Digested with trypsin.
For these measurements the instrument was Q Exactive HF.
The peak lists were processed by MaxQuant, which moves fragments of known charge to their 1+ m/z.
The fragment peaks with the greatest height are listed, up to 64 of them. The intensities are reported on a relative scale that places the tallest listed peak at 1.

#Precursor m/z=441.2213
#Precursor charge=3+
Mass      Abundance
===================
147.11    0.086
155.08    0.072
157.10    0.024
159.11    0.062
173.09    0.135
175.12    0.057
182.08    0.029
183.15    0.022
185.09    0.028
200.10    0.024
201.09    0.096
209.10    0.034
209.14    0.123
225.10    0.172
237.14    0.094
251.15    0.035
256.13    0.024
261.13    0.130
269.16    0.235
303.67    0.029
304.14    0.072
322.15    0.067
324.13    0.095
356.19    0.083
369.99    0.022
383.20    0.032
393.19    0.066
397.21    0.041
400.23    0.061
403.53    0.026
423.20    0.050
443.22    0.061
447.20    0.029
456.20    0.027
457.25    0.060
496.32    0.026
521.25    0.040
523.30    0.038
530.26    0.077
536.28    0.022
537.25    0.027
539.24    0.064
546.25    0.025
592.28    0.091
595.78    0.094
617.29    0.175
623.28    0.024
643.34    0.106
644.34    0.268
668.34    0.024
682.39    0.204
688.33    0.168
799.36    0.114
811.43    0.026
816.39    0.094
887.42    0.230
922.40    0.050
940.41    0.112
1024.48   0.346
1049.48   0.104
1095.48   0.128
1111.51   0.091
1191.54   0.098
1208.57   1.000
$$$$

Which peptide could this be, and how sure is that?
IPSHAQASSSSHI
Match probability: 99%
Alternatives: nothing close

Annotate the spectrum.
157.10 PS-CO internal; 183.15 a2; 185.09 PS internal; 200.10 AQ internal; 209.10 HA internal; 225.10 SH internal; 251.15 y2-H2O; 269.16 y2; 304.14 PSH-H2O internal; 322.15 PSH internal; 356.19 y3; 393.19 PSHA internal; 403.53 y12+++; 443.22 y4; 521.25 PSHAQ internal; 530.26 y5; 592.28 PSHAQA internal; 595.78 b12++; 617.29 y6; 688.33 y7; 799.36 y8-NH3; 816.39 y8; 887.42 y9; 1024.48 y10; 1111.51 y11; 1191.54 y12-NH3; 1208.57 y12